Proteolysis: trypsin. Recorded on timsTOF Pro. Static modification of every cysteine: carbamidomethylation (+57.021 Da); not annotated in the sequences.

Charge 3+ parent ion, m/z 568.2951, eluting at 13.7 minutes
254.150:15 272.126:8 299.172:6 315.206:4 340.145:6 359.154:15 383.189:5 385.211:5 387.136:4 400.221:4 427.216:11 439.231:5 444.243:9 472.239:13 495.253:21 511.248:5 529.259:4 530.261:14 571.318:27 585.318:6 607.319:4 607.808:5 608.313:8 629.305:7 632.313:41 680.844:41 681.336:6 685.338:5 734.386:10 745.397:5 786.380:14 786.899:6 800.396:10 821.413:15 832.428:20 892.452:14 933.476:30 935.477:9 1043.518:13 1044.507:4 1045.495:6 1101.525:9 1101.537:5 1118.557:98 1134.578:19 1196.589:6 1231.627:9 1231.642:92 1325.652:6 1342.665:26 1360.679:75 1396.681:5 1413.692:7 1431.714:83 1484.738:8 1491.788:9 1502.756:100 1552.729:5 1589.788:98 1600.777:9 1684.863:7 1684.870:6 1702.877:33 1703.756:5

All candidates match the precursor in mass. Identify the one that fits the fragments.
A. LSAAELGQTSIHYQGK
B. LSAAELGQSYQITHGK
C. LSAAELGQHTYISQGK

A
The b and y ion matches total 14 for A, 10 for B and 10 for C.

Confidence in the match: 99%
Fragment matches: 495.253 is y4, 632.313 is y5, 745.397 is y6, 832.428 is y7, 933.476 is y8, 1118.557 is y10, 1231.642 is y11, 1360.679 is y12, 680.844 is y12^2+, 1431.714 is y13, 1502.756 is y14, 1589.788 is y15, 472.239 is b5, 585.318 is b6, 1043.518 is y9-H2O, 1044.507 is y9-NH3, 1101.537 is y10-NH3, 607.319 is y11-H2O^2+, 607.808 is y11-NH3^2+, 1342.665 is y12-H2O, 1484.738 is y14-H2O, 254.150 is b3-H2O, 444.243 is a5, 1702.877 is precursor, 299.172 is int. LGQ, 359.154 is int. SAAE, 400.221 is int. LGQT, 439.231 is int. TSIH